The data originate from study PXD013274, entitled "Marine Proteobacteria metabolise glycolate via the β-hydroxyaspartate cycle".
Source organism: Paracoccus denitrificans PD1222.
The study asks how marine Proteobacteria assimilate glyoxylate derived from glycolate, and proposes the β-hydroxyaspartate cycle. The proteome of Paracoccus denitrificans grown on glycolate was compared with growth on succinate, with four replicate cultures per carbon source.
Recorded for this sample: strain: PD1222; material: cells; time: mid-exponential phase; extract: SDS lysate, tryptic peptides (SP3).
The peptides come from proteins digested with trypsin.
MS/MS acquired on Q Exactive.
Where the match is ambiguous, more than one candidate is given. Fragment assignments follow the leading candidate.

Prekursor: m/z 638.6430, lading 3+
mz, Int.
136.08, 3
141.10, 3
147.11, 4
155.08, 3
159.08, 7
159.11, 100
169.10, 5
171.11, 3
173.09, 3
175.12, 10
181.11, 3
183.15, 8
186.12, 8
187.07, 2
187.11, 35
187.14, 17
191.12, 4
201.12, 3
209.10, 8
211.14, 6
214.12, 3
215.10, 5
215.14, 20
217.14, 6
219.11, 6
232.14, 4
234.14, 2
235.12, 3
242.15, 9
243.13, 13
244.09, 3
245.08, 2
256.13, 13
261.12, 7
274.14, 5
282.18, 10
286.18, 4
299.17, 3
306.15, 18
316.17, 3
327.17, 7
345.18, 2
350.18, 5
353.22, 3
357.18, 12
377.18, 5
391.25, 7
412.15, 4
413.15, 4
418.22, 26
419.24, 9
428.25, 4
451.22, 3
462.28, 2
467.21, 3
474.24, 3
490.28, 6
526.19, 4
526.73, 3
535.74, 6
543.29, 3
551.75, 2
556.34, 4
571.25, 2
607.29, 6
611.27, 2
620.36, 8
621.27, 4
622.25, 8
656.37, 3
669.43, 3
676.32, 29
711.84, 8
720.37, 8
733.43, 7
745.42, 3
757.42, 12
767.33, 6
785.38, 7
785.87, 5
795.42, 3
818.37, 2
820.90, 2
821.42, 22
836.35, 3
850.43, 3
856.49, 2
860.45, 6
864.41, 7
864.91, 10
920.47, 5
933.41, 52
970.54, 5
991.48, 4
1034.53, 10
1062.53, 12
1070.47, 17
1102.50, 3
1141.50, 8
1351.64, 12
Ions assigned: 175.12 is y1, 232.14 is y2, 418.22 is y3, 836.35 is y7, 933.41 is y8, 467.21 is y8 2+, 1070.47 is y9, 535.74 is y9 2+, 1141.50 is y10, 571.25 is y10 2+, 1351.64 is y12, 676.32 is y12 2+, 711.84 is y13 2+, 785.38 is y14 2+, 820.90 is y15 2+, 864.41 is y16 2+, 187.11 is b2, 274.14 is b3, 345.18 is b4, 526.73 is y9-H2O 2+, 169.10 is b2-H2O, 256.13 is b3-H2O, 327.17 is b4-H2O, 474.24 is b5-H2O, 159.11 is a2, 159.08 is int(SA), 181.11 is int(AH-CO), 183.15 is int(PI-CO), 191.12 is int(AF-CO), 209.10 is int(AH), 211.14 is int(PI), 219.11 is int(AF), 235.12 is int(HP), 282.18 is int(API), 306.15 is int(SAF), 316.17 is int(FAP), 353.22 is int(APIA), 377.18 is int(SAFA), 419.24 is int(PIAH), 864.91 is y16 2+ 13C
Best candidate: SVSAFAPIAHPSESDWGR
ID confidence: very high, 99%
Elemental formula: C85H124N24O27
Monoisotopic mass: 1912.9068 Da
Error: +0.2 ppm
Bonds covered: 12 of 17
From protein: S-formylglutathione hydrolase (fghA, A1AXZ2)
Neutral mass: 1912.907 Da
Probably co-isolated: LENVTIDM[Oxidation]LGR [z=2] - 243.13 is b2, 357.18 is b3, 607.29 is y5, 720.37 is y6, 821.42 is y7, 1034.53 is y9